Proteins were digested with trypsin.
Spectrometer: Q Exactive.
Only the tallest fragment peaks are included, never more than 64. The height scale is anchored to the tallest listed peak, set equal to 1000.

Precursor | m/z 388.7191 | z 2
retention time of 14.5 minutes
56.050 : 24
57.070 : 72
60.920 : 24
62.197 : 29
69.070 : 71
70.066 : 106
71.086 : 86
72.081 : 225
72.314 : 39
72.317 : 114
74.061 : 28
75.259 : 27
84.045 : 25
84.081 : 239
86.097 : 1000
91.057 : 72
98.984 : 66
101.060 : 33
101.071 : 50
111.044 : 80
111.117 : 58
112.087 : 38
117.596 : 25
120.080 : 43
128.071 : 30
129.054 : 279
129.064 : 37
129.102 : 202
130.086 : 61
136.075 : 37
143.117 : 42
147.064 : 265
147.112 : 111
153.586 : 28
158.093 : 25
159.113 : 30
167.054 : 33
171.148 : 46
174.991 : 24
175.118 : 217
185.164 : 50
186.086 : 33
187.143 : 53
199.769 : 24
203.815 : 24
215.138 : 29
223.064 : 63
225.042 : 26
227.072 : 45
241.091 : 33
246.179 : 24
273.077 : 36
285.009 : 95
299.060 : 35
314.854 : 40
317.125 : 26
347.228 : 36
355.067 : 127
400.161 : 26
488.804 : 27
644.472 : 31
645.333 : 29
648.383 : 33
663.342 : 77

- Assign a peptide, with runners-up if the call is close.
  1. IGQMTVK, probability 95%

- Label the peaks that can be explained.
  147.112: y1
246.179: y2
347.228: y3
663.342: y6
129.102: y1-H2O
130.086: y1-NH3
645.333: y6-H2O
143.117: a2
72.081: immonium V
74.061: immonium T
84.045: immonium Q-NH3
84.081: immonium K-NH3
86.097: immonium L/I
101.071: immonium Q

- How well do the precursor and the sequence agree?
  Theoretical m/z = 388.7204, thus error = -3.3 ppm.

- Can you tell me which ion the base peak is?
  The peak at m/z 86.097 comes from immonium L/I, that is, the immonium ion of leucine or isoleucine.

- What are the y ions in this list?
  y1, y2, y3 and y6.